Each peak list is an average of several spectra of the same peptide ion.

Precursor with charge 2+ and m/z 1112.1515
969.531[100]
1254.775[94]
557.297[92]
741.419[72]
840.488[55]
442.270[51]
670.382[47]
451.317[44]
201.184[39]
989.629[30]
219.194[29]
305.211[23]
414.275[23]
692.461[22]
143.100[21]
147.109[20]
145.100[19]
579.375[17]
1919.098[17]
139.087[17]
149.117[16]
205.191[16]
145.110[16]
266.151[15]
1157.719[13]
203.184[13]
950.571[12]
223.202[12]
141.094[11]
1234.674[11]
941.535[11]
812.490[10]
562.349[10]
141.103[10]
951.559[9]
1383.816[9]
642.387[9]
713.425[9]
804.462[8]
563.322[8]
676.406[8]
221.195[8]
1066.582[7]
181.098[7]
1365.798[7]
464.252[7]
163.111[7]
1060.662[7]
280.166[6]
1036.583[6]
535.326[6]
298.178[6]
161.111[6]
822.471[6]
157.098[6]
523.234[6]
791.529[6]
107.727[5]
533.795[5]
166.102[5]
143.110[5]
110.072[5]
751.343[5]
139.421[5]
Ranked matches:
1. (+304.21)-HDLAVEPPAPTVLQK(+304.21) (prob. 99%)
PTMs: an iTRAQ 8-plex tag on the N-terminus and an iTRAQ 8-plex tag on K15 | Monoisotopic mass: 2222.2884 Da | Cleavages seen: 13 of 14
Annotated peaks: y1 (451.317), y2 (579.375), y3 (692.461), y4 (791.529), y6 (989.629), y7 (1060.662), y8 (1157.719), y9 (1254.775), y10 (1383.816), b1 (442.270), b2 (557.297), b3 (670.382), b4 (741.419), b5 (840.488), b6 (969.531), b7 (1066.582), b7++ (533.795), b9 (1234.674), y2-NH3 (562.349), y10-H2O (1365.798), b5-H2O (822.471), a1 (414.275), a3 (642.387), a4 (713.425), a5 (812.490), a6 (941.535), int. PPA (266.151), int. PTV-H2O (280.166), int. PTV (298.178), int. PPAPT (464.252), int. PPAPTV (563.322), H immonium (110.072), intact tag (305.211)

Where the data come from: The origin of the sample is Escherichia coli. MS2 fragmentation method: HCD.